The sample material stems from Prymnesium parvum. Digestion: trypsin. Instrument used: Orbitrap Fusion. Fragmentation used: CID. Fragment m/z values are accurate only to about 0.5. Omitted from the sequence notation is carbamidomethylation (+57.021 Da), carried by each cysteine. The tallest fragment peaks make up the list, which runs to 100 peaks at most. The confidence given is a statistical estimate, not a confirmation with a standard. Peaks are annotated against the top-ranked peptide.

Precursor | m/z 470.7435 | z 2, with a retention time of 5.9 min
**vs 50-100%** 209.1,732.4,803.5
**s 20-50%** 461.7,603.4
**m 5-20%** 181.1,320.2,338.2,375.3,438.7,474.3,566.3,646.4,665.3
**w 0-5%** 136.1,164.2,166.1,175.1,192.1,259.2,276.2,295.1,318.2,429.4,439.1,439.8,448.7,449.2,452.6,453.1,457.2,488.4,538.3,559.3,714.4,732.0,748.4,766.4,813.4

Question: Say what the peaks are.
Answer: 175.1: y1+; 276.2: y2+; 375.3: y3+; 474.3: y4+; 603.4: y5+; 732.4: y6+; 803.5: y7+; 209.1: b2+; 338.2: b3+; 566.3: b5+; 665.3: b6+; 766.4: b7+; 259.2: y2-NH3+; 714.4: y6-H2O+; 192.1: b2-NH3+; 320.2: b3-H2O+; 449.2: b4-H2O+; 748.4: b7-H2O+; 181.1: a2+; 461.7: precursor-H2O++

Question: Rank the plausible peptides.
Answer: HAEEVVTR 0.99

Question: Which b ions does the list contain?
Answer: b2, b3, b5, b6 and b7.